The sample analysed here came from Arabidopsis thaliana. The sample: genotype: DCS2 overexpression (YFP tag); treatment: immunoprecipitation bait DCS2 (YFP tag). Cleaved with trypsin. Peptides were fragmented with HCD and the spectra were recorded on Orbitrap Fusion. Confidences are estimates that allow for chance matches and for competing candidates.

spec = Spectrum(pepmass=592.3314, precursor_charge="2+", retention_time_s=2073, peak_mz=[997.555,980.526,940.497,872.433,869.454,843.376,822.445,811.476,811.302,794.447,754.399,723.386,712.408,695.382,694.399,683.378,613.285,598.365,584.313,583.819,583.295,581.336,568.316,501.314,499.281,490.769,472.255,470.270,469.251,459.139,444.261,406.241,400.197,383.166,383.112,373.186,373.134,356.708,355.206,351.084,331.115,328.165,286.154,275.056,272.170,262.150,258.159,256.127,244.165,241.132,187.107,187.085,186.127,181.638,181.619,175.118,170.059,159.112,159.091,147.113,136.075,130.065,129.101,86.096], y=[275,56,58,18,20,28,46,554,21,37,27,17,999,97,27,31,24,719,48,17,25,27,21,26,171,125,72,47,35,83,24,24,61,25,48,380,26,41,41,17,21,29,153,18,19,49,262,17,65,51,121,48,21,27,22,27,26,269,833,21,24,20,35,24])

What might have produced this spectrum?
SVWVNPTRPK, very high

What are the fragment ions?
  129.101 y1-H2O
  147.113 y1
  159.091 imm. W
  159.112 a2
  187.107 b2
  244.165 y2
  258.159 internal-VW-CO
  286.154 internal-VW
  355.206 internal-PTR
  356.708 y6(2+)
  373.186 b3
  400.197 internal-WVN
  406.241 y7(2+)
  444.261 a4
  469.251 internal-NPTR
  472.255 b4
  490.769 y8-NH3(2+)
  499.281 y8(2+)
  501.314 y4
  581.336 y5-NH3
  583.819 precursor-NH3(2+)
  598.365 y5
  694.399 y6-H2O
  695.382 y6-NH3
  712.408 y6
  794.447 y7-NH3
  811.476 y7
  940.497 b8
  980.526 y8-NH3
  997.555 y8

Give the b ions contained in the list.
b2, b3, b4 and b8.

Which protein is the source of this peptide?
Pentatricopeptide repeat-containing protein At5g46580, chloroplastic (At5g46580, Q9LS25), residues 90 to 99.

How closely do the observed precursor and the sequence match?
The expected m/z is 592.3327, making the error -2.3 ppm.